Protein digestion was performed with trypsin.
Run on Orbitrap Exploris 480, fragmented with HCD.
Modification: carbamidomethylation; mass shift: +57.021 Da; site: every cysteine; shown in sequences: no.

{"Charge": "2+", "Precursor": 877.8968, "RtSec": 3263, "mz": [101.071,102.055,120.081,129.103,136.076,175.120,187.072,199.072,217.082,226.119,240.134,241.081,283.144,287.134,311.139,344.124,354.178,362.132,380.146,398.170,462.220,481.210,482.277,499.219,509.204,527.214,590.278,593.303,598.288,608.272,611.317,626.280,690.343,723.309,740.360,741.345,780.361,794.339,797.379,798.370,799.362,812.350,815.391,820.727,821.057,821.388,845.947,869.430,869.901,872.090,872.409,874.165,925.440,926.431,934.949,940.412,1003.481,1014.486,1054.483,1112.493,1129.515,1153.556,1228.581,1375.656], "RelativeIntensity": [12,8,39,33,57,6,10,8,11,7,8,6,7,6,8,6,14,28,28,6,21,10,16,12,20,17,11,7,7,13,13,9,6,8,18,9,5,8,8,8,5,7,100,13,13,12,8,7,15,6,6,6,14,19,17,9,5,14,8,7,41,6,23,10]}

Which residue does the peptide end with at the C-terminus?
G = glycine.

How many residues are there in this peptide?
15 amino acid residues.

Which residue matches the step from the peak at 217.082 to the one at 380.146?
The gap comes to 163.064. The residue that fits is tyrosine (Y), residue mass 163.063.

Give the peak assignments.
mz,ion
815.391,y(7)
136.076,immonium Y
1129.515,y(10)
120.081,immonium F
362.132,b(3)-H2O
380.146,b(3)
1228.581,y(11)
462.220,y(4)
509.204,b(4)-H2O
926.431,y(8)-NH3
740.360,int(PQQKEE)
527.214,b(4)
925.440,y(8)-H2O
1014.486,y(9)
354.178,int(QPQ)
611.317,int(PQQKE)
608.272,b(5)-H2O
499.219,a(4)
101.071,immonium Q
217.082,b(2)
590.278,y(5)
1375.656,y(12)
187.072,y(2)-H2O
940.412,b(8)
626.280,b(5)
102.055,a(1)
797.379,y(7)-H2O
798.370,y(7)-NH3
199.072,b(2)-H2O
311.139,int(YF)
794.339,b(7)-H2O
283.144,int(YF-CO)
812.350,b(7)
1112.493,y(10)-NH3
598.288,a(5)
226.119,int(QP)
398.170,int(SYF)

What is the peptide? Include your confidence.
  ESYFVDAQPQQKEEG - 0.99